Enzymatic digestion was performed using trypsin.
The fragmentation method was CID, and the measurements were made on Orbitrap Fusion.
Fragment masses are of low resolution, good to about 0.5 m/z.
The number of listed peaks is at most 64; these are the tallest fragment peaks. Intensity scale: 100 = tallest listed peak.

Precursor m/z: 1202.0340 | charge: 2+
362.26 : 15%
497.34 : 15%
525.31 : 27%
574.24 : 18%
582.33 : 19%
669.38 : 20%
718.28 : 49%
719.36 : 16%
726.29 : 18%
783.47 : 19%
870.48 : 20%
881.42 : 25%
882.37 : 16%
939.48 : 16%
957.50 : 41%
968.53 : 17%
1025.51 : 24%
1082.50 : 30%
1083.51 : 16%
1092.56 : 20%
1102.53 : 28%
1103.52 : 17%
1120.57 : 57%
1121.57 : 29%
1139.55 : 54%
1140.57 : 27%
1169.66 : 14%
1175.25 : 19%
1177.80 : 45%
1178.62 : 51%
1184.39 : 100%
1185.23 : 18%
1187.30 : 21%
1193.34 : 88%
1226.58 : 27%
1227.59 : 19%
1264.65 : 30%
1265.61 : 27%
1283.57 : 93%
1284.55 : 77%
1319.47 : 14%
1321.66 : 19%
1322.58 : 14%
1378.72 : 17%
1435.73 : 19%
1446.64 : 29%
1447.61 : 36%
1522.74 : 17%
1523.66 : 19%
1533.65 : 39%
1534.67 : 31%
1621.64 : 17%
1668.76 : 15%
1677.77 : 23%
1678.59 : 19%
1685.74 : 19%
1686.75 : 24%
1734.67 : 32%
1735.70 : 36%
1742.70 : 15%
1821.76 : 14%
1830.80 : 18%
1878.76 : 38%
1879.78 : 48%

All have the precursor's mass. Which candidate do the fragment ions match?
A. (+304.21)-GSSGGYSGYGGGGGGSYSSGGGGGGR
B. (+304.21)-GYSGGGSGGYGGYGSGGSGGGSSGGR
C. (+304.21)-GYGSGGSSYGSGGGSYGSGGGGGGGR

Result: C, (+304.21)-GYGSGGSSYGSGGGSYGSGGGGGGGR. How many b and y ions match? 8 for A, 11 for B and 33 for C.

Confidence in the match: almost certain, 99%
Annotation:
- 362.26: b1+
- 497.34: a2+
- 525.31: b2+
- 574.24: y8+
- 582.33: b3+
- 669.38: b4+
- 718.28: y10+
- 719.36: y10+ iso1
- 726.29: b5+
- 783.47: b6+
- 870.48: b7+
- 881.42: y11+
- 882.37: y11+ iso1
- 939.48: b8-H2O+
- 957.50: b8+
- 968.53: y12+
- 1025.51: y13+
- 1082.50: y14+
- 1083.51: y14+ iso1
- 1092.56: a9+
- 1102.53: b9-H2O+
- 1103.52: b9-H2O+ iso1
- 1120.57: b9+
- 1121.57: b9+ iso1
- 1139.55: y15+
- 1140.57: y15+ iso1
- 1193.34: prec-H2O++
- 1226.58: y16+
- 1227.59: y16+ iso1
- 1264.65: b11+
- 1265.61: b11+ iso1
- 1283.57: y17+
- 1284.55: y17+ iso1
- 1321.66: b12+
- 1322.58: b12+ iso1
- 1378.72: b13+
- 1435.73: b14+
- 1446.64: y18+
- 1522.74: b15+
- 1523.66: b15+ iso1
- 1533.65: y19+
- 1534.67: y19+ iso1
- 1677.77: y21+
- 1678.59: y21+ iso1
- 1685.74: b16+
- 1686.75: b16+ iso1
- 1734.67: y22+
- 1735.70: y22+ iso1
- 1742.70: b17+
- 1821.76: y23+
- 1878.76: y24+
- 1879.78: y24+ iso1